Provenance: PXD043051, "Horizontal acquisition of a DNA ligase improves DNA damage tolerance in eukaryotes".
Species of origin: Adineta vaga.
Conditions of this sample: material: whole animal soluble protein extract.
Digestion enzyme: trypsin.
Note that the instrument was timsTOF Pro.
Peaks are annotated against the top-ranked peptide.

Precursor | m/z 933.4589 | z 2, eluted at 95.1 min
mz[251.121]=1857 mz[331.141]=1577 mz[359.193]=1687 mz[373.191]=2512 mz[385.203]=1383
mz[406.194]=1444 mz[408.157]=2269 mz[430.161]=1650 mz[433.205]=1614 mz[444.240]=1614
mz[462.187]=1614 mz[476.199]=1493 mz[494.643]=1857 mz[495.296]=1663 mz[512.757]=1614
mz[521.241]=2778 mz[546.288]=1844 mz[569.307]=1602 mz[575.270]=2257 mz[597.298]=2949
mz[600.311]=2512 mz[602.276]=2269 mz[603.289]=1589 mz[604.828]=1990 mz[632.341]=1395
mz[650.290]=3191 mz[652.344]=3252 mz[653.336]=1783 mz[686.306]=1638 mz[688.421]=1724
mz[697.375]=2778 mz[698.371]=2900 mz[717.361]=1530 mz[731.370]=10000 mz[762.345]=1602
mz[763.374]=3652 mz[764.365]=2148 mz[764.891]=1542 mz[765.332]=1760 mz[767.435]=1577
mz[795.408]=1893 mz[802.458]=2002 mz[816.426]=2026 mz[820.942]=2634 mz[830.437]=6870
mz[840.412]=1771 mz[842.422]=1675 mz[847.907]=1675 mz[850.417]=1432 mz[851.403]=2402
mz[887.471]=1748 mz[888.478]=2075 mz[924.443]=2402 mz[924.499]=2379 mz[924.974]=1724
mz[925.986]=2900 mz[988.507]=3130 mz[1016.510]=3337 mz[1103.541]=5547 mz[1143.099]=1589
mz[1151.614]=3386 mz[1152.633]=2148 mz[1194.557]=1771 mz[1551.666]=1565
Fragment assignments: 433.21 y4, 546.29 y5, 731.37 y7, 830.44 y8, 1016.51 y9, 1103.54 y10, 408.16 b3, 521.24 b4, 650.29 b5, 763.37 b6, 850.42 b7, 600.31 y11-NH3 2+, 251.12 a2, 924.44 parent-H2O 2+
Candidate peptides:
- MFELELSWVGQLNDGK	99%
Modifications: none | Chemical formula: C84H128N20O26S | Calculated mass: 1864.9029 Da | Matched intensity: 33% | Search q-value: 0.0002 | Measured neutral mass: 1864.903 Da | Residues the ladder does not order: M1-E3, G10-Q11, N13-K16